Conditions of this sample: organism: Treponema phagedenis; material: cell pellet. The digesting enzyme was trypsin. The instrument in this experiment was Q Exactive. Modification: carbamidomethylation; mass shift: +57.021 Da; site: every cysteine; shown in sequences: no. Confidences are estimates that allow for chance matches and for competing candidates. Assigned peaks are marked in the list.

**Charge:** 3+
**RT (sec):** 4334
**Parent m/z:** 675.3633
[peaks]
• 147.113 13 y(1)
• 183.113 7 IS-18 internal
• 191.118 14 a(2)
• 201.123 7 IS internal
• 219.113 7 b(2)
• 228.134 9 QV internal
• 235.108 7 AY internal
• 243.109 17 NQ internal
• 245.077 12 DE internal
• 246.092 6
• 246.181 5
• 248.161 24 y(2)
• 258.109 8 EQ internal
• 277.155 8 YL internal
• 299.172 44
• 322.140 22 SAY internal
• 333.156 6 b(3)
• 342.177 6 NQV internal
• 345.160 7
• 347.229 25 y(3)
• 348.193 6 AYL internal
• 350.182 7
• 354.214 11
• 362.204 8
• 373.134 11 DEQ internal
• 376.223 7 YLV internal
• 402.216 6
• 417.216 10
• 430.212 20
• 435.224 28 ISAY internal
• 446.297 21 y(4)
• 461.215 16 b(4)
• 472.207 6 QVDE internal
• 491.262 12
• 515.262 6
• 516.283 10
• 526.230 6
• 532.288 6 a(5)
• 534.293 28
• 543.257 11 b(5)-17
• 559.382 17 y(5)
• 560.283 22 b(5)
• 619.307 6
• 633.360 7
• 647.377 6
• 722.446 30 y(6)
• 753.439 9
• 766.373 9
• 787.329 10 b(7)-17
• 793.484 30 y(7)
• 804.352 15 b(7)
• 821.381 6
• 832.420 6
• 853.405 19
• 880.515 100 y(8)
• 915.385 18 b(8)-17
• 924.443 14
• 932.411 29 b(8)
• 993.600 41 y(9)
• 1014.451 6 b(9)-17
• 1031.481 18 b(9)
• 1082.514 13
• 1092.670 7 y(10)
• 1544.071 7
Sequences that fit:
#1 AFNQVDEQVISAYLVVTK - 99%
Mods: none; Theoretical neutral mass: 2023.0626 Da; Matched intensity: 69%; Bond coverage: 15 of 17; Protein: Transcription elongation factor GreA (greA, A0A0B7GV08); Position in protein: 497-514; Measured neutral mass: 2023.068 Da; Stretches of unproven order: A1-F2, D6-E7
Looks chimeric with: AALNIDSFISAASFQETNK [z=3] - y(3) 362.20, y(5) 619.31, y(6) 766.37, b(8) 832.42, y(7) 853.41, y(8) 924.44, y(10) 1082.51